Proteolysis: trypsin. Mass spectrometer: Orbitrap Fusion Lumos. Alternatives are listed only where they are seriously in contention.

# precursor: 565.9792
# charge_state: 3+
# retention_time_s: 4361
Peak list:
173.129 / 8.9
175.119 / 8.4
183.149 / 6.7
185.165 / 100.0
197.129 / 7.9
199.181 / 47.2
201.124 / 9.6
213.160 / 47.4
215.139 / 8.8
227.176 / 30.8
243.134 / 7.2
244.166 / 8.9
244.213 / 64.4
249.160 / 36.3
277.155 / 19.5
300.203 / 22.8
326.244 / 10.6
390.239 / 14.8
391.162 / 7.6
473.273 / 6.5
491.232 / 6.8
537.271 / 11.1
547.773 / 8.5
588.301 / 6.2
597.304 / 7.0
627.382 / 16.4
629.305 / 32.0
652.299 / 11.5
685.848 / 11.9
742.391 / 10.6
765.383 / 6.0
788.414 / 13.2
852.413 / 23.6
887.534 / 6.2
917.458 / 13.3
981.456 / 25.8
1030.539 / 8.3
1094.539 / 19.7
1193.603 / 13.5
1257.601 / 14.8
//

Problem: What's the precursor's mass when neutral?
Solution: Computed: 1694.916 Da. Method: (m/z − 1.00728) × 3.

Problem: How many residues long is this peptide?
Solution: Length: 14 residues.

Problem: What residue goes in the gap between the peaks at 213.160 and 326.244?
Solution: Observed 113.084, residue mass 113.084, matched to leucine or isoleucine (L/I).

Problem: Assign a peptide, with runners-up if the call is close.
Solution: LVLIYLESIDKM[+15.9949]DK (99%)

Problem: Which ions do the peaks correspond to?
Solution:
173.129  internal-SI-CO
185.165  a2+
199.181  internal-LI-CO
201.124  internal-SI
213.160  b2+
215.139  internal-LE-CO
227.176  internal-LI
243.134  internal-LE
249.160  internal-IY-CO
277.155  internal-IY
326.244  b3+
390.239  internal-LIY
391.162  y3-H2O+
473.273  y4-CH4SO+
491.232  y8++
537.271  y4+
547.773  y9++
588.301  y5-CH4SO+
597.304  y10-CH4SO++
629.305  y10++
652.299  y5+
685.848  y11++
742.391  y12++
765.383  y6+
788.414  y7-CH4SO+
852.413  y7+
917.458  y8-CH4SO+
981.456  y8+
1030.539  y9-CH4SO+
1094.539  y9+
1193.603  y10-CH4SO+
1257.601  y10+

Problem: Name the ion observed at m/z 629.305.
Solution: Assignment for m/z 629.305: y10++, i.e. the last 10 residues (YLESIDKMDK), charge 2+.

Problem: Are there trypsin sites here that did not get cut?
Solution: Number missed: 1, directly after K11.